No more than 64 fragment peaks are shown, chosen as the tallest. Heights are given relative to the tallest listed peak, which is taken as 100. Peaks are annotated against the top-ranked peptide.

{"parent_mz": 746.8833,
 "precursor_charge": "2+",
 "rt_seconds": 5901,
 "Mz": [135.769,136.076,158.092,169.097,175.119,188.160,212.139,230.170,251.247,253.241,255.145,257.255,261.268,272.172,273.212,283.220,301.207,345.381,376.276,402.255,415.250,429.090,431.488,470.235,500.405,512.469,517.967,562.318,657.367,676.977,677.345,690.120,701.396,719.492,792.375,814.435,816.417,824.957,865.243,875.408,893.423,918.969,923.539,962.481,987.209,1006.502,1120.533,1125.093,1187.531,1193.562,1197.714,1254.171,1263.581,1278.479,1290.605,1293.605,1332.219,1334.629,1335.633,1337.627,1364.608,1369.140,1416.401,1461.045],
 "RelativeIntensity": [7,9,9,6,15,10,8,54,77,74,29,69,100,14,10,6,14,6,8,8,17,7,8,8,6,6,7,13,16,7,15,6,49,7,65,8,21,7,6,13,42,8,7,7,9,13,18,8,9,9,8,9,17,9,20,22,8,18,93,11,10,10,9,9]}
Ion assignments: y1 175.12; y2 272.17; y6 701.40; y7 816.42; b1 301.21; b2 415.25; b3 562.32; b4 677.35; b5 792.38; b6 893.42; b7 1006.50; y1-17 158.09; y2-17 255.15; y4-17 470.24; b6-18 875.41; a1 273.21; tag ion 230.17
Ranked matches:
* (tmt)-ANFDDTLNTPR, secure
Modified residues: a TMT 6/10/11-plex tag on the N-terminus
Theoretical neutral mass: 1491.7521 Da
Share of listed intensity explained: 33%
Cleavages seen: 9 of 10
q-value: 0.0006
Residues whose order the peaks leave open: N8-T9

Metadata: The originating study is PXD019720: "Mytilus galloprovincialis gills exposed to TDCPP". The sample is from Mytilus galloprovincialis. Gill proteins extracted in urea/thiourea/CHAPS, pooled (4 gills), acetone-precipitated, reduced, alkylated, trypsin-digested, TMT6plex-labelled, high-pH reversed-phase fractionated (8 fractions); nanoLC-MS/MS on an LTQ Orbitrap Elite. Sample details: run type: fraction series; material: gills; mixed conditions: control, solvent control (acetone) and TDCPP 10 µg/L at 7 and 28 days; extract: high pH reversed-phase peptide fraction; fraction: fraction 3. The proteins had been digested by trypsin. Spectra from LTQ Orbitrap Elite.